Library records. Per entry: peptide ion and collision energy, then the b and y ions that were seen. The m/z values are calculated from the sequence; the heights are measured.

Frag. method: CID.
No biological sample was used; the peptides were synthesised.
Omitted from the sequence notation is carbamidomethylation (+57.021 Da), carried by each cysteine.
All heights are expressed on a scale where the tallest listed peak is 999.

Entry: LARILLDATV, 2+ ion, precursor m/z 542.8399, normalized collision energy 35
219.134 : 140 <y(2)+>
290.171 : 40 <y(3)+>
340.745 : 10 <b(6)++>
341.230 : 40 <b(3)+>
398.258 : 50 <b(7)++>
405.198 : 90 <y(4)+>
433.777 : 120 <b(8)++>
450.779 : 10 <y(8)++>
454.314 : 50 <b(4)+>
484.300 : 999 <b(9)++>
486.298 : 20 <y(9)++>
518.282 : 110 <y(5)+>
567.398 : 190 <b(5)+>
631.366 : 30 <y(6)+>
680.482 : 300 <b(6)+>
744.450 : 30 <y(7)+>
795.509 : 210 <b(7)+>
866.546 : 430 <b(8)+>
900.551 : 20 <y(8)+>
967.594 : 150 <b(9)+>

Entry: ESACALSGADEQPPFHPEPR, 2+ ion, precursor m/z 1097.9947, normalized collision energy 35
498.267 : 240 <y(4)+>
632.271 : 20 <b(6)+>
635.326 : 150 <y(5)+>
719.303 : 20 <b(7)+>
782.394 : 50 <y(6)+>
838.905 : 30 <y(15)++>
847.361 : 20 <b(9)+>
874.424 : 30 <y(16)++>
879.447 : 100 <y(7)+>
954.439 : 50 <y(17)++>
962.388 : 80 <b(10)+>
976.500 : 999 <y(8)+>
989.957 : 50 <y(18)++>
1033.473 : 80 <y(19)++>
1104.558 : 50 <y(9)+>
1219.490 : 140 <b(12)+>
1233.601 : 310 <y(10)+>
1348.628 : 120 <y(11)+>
1419.665 : 50 <y(12)+>
1476.687 : 150 <y(13)+>
1560.663 : 40 <b(15)+>
1563.719 : 180 <y(14)+>
1676.803 : 50 <y(15)+>
1697.722 : 240 <b(16)+>
1747.840 : 20 <y(16)+>
1923.818 : 130 <b(18)+>

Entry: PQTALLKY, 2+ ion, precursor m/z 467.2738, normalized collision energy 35
182.081 : 230 <y(1)+>
226.119 : 440 <b(2)+>
268.676 : 20 <y(4)++>
304.194 : 20 <y(5)++>
310.176 : 430 <y(2)+>
327.166 : 200 <b(3)+>
376.737 : 90 <b(7)++>
398.203 : 110 <b(4)+>
418.747 : 20 <y(7)++>
423.260 : 160 <y(3)+>
511.287 : 250 <b(5)+>
536.344 : 70 <y(4)+>
607.381 : 340 <y(5)+>
624.372 : 999 <b(6)+>
708.429 : 829 <y(6)+>
752.466 : 320 <b(7)+>
836.488 : 110 <y(7)+>

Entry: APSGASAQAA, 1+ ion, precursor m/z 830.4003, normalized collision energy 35
289.151 : 20 <y(3)+>
313.151 : 80 <b(4)+>
384.188 : 20 <b(5)+>
471.220 : 100 <b(6)+>
518.257 : 50 <y(6)+>
542.257 : 250 <b(7)+>
575.278 : 110 <y(7)+>
662.310 : 50 <y(8)+>
670.315 : 729 <b(8)+>
741.353 : 999 <b(9)+>
759.363 : 160 <y(9)+>

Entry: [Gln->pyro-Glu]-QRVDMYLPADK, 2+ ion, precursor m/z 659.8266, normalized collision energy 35
262.140 : 100 <y(2)+>
268.140 : 30 <b(2)+>
333.177 : 30 <y(3)+>
430.230 : 579 <y(4)+>
482.236 : 240 <b(4)+>
529.260 : 10 <b(9)++>
543.314 : 90 <y(5)+>
586.774 : 10 <b(10)++>
613.276 : 60 <b(5)+>
706.377 : 40 <y(6)+>
776.340 : 200 <b(6)+>
837.417 : 150 <y(7)+>
889.424 : 999 <b(7)+>
952.444 : 20 <y(8)+>
986.476 : 10 <b(8)+>
1051.513 : 40 <y(9)+>
1057.514 : 130 <b(9)+>
1172.541 : 230 <b(10)+>

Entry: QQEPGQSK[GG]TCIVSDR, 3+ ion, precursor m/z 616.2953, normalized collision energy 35
175.119 : 10 <y(1)+>
238.627 : 20 <y(4)++>
257.124 : 20 <b(2)+>
290.146 : 30 <y(2)+>
295.169 : 50 <y(5)++>
375.184 : 40 <y(6)++>
377.178 : 200 <y(3)+>
386.167 : 40 <b(3)+>
425.708 : 70 <y(7)++>
476.246 : 390 <y(4)+>
499.239 : 10 <b(8)++>
540.241 : 30 <b(5)+>
546.777 : 80 <y(8)++>
549.762 : 40 <b(9)++>
589.330 : 230 <y(5)+>
590.293 : 350 <y(9)++>
654.322 : 10 <y(10)++>
668.300 : 90 <b(6)+>
682.833 : 30 <y(11)++>
686.320 : 40 <b(11)++>
731.359 : 999 <y(12)++>
735.854 : 20 <b(12)++>
749.361 : 200 <y(6)+>
755.332 : 10 <b(7)+>
779.370 : 100 <b(13)++>
795.881 : 130 <y(13)++>
836.883 : 10 <b(14)++>
850.409 : 260 <y(7)+>

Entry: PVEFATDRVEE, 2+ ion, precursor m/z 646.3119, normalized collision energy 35
197.128 : 110 <b(2)+>
277.103 : 60 <y(2)+>
326.171 : 300 <b(3)+>
376.171 : 40 <y(3)+>
410.196 : 110 <y(7)++>
458.730 : 120 <b(8)++>
473.239 : 240 <b(4)+>
483.730 : 40 <y(8)++>
508.264 : 160 <b(9)++>
532.273 : 200 <y(4)+>
544.277 : 240 <b(5)+>
548.251 : 50 <y(9)++>
572.785 : 999 <b(10)++>
597.786 : 40 <y(10)++>
748.347 : 589 <y(6)+>
760.351 : 90 <b(7)+>
819.384 : 659 <y(7)+>
916.452 : 150 <b(8)+>
966.453 : 659 <y(8)+>
1015.521 : 470 <b(9)+>
1095.495 : 869 <y(9)+>
1144.563 : 170 <b(10)+>
1194.564 : 80 <y(10)+>

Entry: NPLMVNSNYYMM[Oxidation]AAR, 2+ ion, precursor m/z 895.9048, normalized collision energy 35
317.193 : 50 <y(3)+>
325.187 : 190 <b(3)+>
456.228 : 250 <b(4)+>
464.229 : 110 <y(4)+>
555.296 : 250 <b(5)+>
595.269 : 200 <y(5)+>
668.295 : 30 <y(11)++>
669.339 : 110 <b(6)+>
733.815 : 30 <y(12)++>
756.371 : 90 <b(7)+>
758.332 : 350 <y(6)+>
790.357 : 110 <y(13)++>
838.883 : 390 <y(14)++>
870.414 : 70 <b(8)+>
921.396 : 200 <y(7)+>
1033.477 : 130 <b(9)+>
1035.439 : 280 <y(8)+>
1122.471 : 440 <y(9)+>
1196.541 : 100 <b(10)+>
1236.514 : 999 <y(10)+>
1327.581 : 60 <b(11)+>
1335.582 : 709 <y(11)+>
1466.623 : 390 <y(12)+>
1474.616 : 50 <b(12)+>
1545.653 : 40 <b(13)+>
1579.707 : 30 <y(13)+>
1616.691 : 80 <b(14)+>

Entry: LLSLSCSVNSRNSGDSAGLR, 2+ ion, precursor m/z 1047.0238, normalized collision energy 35
345.224 : 10 <y(3)+>
416.262 : 40 <y(4)+>
503.294 : 859 <y(5)+>
514.324 : 10 <b(5)+>
560.279 : 10 <y(11)++>
609.319 : 30 <b(11)++>
617.300 : 20 <y(12)++>
618.321 : 20 <y(6)+>
666.340 : 20 <b(12)++>
674.354 : 10 <b(6)+>
675.342 : 60 <y(7)+>
709.856 : 40 <b(13)++>
710.350 : 50 <y(14)++>
761.386 : 10 <b(7)+>
762.374 : 80 <y(8)+>
790.366 : 40 <y(15)++>
795.881 : 10 <b(15)++>
833.882 : 20 <y(16)++>
839.397 : 20 <b(16)++>
860.455 : 40 <b(8)+>
876.417 : 150 <y(9)+>
890.424 : 40 <y(17)++>
903.426 : 30 <b(18)++>
933.940 : 30 <y(18)++>
959.968 : 20 <b(19)++>
974.498 : 50 <b(9)+>
990.482 : 60 <y(19)++>
1032.518 : 180 <y(10)+>
1061.530 : 20 <b(10)+>
1119.550 : 30 <y(11)+>
1217.631 : 150 <b(11)+>
1331.674 : 40 <b(12)+>
1332.661 : 30 <y(13)+>
1418.706 : 30 <b(13)+>
1419.693 : 20 <y(14)+>
1475.727 : 30 <b(14)+>
1579.724 : 10 <y(15)+>
1590.754 : 999 <b(15)+>
1677.786 : 20 <b(16)+>
1748.823 : 30 <b(17)+>
1918.929 : 70 <b(19)+>

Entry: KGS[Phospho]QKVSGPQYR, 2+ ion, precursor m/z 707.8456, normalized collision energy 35
338.182 : 230 <y(2)+>
353.122 : 90 <b(3)+>
354.177 : 20 <y(6)++>
426.702 : 40 <b(8)++>
466.241 : 90 <y(3)+>
467.759 : 40 <y(8)++>
481.181 : 70 <b(4)+>
531.788 : 150 <y(9)++>
539.258 : 60 <b(10)++>
563.294 : 250 <y(4)+>
609.276 : 450 <b(5)+>
615.287 : 589 <y(10)++>
620.315 : 999 <y(5)+>
643.798 : 669 <y(11)++>
795.376 : 70 <b(7)+>
806.416 : 869 <y(7)+>
852.398 : 70 <b(8)+>
934.510 : 360 <y(8)+>
949.450 : 10 <b(9)+>
1062.569 : 450 <y(9)+>
1077.509 : 100 <b(10)+>
1240.572 : 200 <b(11)+>
1286.589 : 20 <y(11)+>